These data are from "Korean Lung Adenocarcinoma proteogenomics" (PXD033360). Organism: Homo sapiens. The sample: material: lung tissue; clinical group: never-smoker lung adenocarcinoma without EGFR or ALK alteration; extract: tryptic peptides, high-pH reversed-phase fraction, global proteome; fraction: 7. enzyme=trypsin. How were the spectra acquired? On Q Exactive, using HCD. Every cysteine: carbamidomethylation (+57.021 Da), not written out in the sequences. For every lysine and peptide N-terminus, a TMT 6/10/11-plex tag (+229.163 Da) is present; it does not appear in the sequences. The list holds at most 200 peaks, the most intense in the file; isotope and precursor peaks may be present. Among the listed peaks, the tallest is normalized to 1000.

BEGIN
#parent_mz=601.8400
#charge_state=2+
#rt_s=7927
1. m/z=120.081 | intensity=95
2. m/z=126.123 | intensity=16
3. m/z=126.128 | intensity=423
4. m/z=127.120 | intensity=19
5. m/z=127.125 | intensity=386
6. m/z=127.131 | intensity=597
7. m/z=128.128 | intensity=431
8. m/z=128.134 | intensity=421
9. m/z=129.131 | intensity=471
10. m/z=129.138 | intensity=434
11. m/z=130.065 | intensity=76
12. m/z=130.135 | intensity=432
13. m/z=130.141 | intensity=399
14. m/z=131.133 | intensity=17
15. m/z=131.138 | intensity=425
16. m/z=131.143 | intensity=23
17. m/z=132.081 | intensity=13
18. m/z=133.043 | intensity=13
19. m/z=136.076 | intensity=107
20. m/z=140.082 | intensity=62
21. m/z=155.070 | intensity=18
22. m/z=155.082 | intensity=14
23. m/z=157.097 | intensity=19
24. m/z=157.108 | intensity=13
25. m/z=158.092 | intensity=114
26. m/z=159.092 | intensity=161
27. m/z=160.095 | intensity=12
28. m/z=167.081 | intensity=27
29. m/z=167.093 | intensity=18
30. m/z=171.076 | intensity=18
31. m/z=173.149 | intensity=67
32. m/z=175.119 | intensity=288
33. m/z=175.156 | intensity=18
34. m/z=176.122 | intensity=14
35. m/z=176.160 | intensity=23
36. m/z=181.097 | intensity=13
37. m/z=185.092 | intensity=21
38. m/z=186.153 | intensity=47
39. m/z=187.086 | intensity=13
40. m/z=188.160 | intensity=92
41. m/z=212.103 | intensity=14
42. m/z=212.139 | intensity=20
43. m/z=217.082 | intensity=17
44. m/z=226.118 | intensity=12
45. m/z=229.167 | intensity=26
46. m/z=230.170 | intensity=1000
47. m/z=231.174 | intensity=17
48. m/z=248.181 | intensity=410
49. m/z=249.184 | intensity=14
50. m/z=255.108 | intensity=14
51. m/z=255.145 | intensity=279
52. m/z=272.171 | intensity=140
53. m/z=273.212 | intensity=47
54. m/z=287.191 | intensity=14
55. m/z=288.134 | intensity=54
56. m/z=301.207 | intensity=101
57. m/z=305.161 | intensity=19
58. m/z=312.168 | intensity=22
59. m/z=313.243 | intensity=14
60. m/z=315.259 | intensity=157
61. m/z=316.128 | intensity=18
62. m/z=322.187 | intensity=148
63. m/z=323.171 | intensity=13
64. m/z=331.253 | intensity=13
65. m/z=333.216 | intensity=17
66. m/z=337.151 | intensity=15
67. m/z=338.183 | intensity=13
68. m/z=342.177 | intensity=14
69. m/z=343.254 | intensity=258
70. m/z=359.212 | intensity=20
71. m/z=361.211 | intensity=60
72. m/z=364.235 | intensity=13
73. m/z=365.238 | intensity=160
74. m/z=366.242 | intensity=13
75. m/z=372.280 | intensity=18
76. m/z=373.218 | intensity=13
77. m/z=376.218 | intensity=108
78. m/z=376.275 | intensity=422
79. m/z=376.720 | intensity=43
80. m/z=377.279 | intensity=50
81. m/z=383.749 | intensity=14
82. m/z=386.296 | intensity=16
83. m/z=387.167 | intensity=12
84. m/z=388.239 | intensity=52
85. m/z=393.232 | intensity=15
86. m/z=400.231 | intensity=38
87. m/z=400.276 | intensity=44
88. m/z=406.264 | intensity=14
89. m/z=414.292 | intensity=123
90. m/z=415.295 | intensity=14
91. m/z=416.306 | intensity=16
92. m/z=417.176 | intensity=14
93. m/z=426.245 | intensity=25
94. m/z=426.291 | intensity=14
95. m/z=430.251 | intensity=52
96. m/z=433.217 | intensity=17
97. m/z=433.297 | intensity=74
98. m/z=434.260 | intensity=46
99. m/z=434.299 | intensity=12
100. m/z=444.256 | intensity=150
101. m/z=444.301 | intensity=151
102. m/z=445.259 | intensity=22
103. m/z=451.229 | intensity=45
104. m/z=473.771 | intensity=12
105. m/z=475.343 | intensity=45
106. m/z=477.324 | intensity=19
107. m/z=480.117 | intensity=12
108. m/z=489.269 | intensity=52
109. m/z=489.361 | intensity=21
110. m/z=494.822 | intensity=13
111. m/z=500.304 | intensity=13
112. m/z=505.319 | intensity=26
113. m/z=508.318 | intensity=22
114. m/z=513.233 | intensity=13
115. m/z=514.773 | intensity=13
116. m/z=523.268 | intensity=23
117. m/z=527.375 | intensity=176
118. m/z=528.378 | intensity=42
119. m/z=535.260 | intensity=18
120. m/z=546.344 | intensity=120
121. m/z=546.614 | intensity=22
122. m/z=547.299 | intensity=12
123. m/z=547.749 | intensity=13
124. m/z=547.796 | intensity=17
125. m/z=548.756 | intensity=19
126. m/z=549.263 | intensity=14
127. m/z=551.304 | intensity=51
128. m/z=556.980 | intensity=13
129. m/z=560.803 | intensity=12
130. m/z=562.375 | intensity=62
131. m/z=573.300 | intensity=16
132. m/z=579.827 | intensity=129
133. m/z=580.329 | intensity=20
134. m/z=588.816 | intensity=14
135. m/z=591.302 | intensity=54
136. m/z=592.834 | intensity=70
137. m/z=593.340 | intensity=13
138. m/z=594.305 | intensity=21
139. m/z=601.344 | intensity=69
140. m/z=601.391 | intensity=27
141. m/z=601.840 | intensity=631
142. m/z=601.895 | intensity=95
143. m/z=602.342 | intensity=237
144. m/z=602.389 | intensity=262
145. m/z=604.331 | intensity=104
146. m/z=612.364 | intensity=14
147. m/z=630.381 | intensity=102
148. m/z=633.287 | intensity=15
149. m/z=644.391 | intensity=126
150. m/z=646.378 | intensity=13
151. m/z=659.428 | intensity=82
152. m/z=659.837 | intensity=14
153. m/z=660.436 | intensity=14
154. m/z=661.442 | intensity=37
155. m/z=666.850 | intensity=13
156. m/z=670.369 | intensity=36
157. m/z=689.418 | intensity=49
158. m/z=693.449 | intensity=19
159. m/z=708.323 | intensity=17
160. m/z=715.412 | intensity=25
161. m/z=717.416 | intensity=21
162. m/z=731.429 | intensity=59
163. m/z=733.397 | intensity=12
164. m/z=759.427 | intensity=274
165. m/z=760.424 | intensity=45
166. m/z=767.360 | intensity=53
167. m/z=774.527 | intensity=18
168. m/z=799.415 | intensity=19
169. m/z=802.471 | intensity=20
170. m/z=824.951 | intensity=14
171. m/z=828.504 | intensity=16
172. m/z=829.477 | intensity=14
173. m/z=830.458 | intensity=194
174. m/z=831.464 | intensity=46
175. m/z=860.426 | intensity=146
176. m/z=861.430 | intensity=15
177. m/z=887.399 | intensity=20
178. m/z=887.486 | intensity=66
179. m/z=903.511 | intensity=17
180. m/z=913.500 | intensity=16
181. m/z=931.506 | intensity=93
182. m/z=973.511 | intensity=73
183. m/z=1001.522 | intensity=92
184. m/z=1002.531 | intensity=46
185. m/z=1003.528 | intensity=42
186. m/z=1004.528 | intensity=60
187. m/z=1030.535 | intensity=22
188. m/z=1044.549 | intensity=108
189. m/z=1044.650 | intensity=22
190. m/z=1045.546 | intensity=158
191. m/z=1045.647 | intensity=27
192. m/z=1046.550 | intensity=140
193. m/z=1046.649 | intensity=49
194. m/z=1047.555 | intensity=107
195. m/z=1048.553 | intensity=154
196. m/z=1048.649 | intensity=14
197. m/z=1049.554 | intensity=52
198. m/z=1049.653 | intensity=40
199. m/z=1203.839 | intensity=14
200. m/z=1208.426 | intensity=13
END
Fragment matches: 126.123 reporter ion | 126.128 reporter ion | 127.120 reporter ion | 127.125 reporter ion | 127.131 reporter ion | 128.128 reporter ion | 128.134 reporter ion | 129.131 reporter ion | 129.138 reporter ion | 130.135 reporter ion | 130.141 reporter ion | 131.133 reporter ion | 131.138 reporter ion | 131.143 reporter ion | 157.108 y1-H2O | 158.092 y1-NH3 | 159.092 imm. W | 160.095 imm. W M+1 | 175.119 y1 | 176.122 y1 M+1 | 230.170 whole tag | 231.174 whole tag M+1 | 255.145 y2-NH3 | 272.171 y2 | 315.259 a1 | 343.254 b1 | 373.218 y3 | 387.167 int(WEA) | 416.306 a2 | 417.176 int(TWE) | 426.245 y4-H2O | 426.291 b2-H2O | 444.256 y4 | 444.301 b2 | 445.259 y4 M+1 | 573.300 y5 | 592.834 p-H2O(2+) | 593.340 p-H2O(2+) M+1 | 601.840 p(2+) | 602.342 p(2+) M+1 | 612.364 b3-H2O | 630.381 b3 | 731.429 a4 | 759.427 b4 | 760.424 b4 M+1 | 830.458 b5 | 831.464 b5 M+1 | 860.426 y7 | 861.430 y7 M+1 | 903.511 a6 | 913.500 b6-H2O | 931.506 b6
Leading candidate: LTWEATPR, probability 99%
Mods: only the fixed ones
Calculated monoisotopic mass: 1201.6658 Da
Error: -0.3 ppm
Matched intensity: 57%
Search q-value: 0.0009
Residues the ladder does not order: none